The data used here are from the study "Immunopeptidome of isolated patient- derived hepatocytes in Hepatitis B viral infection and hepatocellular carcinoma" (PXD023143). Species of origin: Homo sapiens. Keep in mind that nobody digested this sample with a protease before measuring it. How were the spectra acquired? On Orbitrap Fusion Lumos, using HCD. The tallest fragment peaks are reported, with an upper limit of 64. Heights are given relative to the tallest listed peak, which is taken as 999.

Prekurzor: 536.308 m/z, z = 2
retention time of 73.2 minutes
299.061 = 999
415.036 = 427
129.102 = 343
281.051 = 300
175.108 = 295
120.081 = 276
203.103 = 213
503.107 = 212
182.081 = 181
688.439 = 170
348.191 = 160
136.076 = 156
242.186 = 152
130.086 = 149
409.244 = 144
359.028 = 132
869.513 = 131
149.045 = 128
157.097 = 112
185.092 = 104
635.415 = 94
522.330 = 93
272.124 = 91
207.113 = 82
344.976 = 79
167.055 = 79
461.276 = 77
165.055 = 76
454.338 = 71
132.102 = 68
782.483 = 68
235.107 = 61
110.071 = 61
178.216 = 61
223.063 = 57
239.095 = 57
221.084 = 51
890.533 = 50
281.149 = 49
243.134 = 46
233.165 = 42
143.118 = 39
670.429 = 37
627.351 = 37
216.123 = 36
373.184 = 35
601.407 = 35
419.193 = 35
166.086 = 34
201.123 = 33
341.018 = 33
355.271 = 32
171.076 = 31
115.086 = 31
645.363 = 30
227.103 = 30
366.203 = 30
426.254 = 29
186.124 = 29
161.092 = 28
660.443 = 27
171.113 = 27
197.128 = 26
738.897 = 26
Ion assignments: [(182.08, "y1 +Y"), (281.15, "y2 +V"), (409.24, "y3 +K"), (522.33, "y4 +L"), (635.42, "y5 +L"), (782.48, "y6 +F"), (869.51, "y7 +S"), (203.10, "b2 +TT"), (890.53, "b8"), (426.25, "y7-H2O^2+"), (185.09, "b2-H2O"), (272.12, "b3-H2O"), (419.19, "b4-H2O"), (645.36, "b6-H2O"), (175.11, "a2"), (348.19, "int(SFL)"), (355.27, "int(LLK)"), (454.34, "int(LLKV)"), (461.28, "int(SFLL)"), (120.08, "immonium F"), (136.08, "immonium Y")]
Shortlist:
  TTSFLLKVY (high)
Mods: none
Formula: C52H82N10O14
Calculated mass: 1070.6012 Da
Explained intensity: 34%
Cleavages seen: 7 of 8
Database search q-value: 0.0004